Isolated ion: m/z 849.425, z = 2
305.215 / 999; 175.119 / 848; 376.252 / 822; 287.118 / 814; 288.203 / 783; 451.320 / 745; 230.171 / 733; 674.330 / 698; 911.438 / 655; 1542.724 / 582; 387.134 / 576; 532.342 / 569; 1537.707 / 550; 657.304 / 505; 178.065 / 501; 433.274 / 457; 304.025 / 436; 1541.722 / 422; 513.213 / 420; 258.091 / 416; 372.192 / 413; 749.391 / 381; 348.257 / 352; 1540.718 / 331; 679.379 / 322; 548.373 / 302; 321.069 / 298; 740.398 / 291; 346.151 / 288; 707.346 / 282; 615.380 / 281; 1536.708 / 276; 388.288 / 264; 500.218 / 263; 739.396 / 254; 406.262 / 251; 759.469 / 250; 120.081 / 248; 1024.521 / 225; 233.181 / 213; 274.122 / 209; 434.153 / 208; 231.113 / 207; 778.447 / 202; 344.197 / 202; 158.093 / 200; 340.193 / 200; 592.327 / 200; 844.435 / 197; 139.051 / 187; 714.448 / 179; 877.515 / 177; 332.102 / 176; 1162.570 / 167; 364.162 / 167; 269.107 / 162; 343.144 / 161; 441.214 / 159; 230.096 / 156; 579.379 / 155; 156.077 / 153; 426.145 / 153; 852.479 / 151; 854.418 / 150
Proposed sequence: (tmtpro)-AC(cam)GNFGIPC(cam)ELR
Match confidence: 99%
PTMs: a TMTpro tag on the N-terminus, carbamidomethylation on C2 and carbamidomethylation on C9
Elemental formula: C66[13C]7H117N19[15N]2O21S2
Theoretical neutral mass: 1696.8350 Da
Neutral mass: 1696.835 Da
Fragment annotation:
ion	m/z
y1	175.12
y2	288.20
y5	674.33
y7	844.44
y10	1162.57
b1	376.25
b4	707.35
b5	854.42
b6	911.44
b7	1024.52
y1-NH3	158.09
y5-NH3	657.30
a1	348.26
internal C(cam)GN	332.10
internal PC(cam)E	387.13
internal IPC(cam)E	500.22
immonium F	120.08
intact tag	305.22

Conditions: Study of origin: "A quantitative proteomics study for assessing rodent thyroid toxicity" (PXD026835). The sample was prepared from Rattus norvegicus. Sample conditions: strain: Wistar (RjHan:WI), male; material: liver; fraction: 1. Digestion: trypsin. Fragmentation was carried out by HCD, with Q Exactive HF as the instrument.